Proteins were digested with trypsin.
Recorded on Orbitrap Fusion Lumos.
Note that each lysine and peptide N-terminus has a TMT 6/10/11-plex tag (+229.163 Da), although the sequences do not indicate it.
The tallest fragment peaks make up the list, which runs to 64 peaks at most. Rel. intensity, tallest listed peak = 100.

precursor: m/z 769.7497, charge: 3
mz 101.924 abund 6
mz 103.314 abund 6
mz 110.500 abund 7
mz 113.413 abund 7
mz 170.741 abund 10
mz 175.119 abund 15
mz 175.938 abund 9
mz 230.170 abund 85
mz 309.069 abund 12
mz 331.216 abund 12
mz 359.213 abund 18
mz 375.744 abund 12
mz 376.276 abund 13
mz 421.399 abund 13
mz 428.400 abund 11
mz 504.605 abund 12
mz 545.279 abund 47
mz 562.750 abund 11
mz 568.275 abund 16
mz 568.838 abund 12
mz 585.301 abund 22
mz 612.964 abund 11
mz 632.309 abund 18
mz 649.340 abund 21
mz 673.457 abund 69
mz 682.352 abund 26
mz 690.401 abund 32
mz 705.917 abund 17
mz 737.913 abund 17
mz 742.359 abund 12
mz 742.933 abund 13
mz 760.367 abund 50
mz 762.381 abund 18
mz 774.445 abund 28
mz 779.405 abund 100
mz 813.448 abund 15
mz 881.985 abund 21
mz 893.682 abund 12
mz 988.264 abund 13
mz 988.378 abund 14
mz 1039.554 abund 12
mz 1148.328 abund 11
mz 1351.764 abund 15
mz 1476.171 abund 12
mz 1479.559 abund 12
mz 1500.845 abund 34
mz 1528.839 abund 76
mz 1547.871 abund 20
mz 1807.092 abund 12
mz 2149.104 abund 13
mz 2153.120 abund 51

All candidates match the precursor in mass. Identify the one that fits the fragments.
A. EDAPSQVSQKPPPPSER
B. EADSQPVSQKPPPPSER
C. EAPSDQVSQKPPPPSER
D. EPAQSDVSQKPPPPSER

B, that is, EADSQPVSQKPPPPSER.

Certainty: confident
Explained peaks: 175.119 [y_1+], 230.170 [tag ion], 331.216 [a_1+], 359.213 [b_1+], 545.279 [b_3+], 568.275 [y_5-NH3+], 568.838 [y_8++], 585.301 [y_5+], 632.309 [b_4+], 682.352 [y_6+], 742.359 [b_5-H2O+], 760.367 [b_5+], 762.381 [y_7-NH3+], 774.445 [y_12++], 779.405 [y_7+], 813.448 [b_11++], 881.985 [y_14++], 1351.764 [y_10+], 1500.845 [a_10+], 1528.839 [b_10+], 1547.871 [y_12+]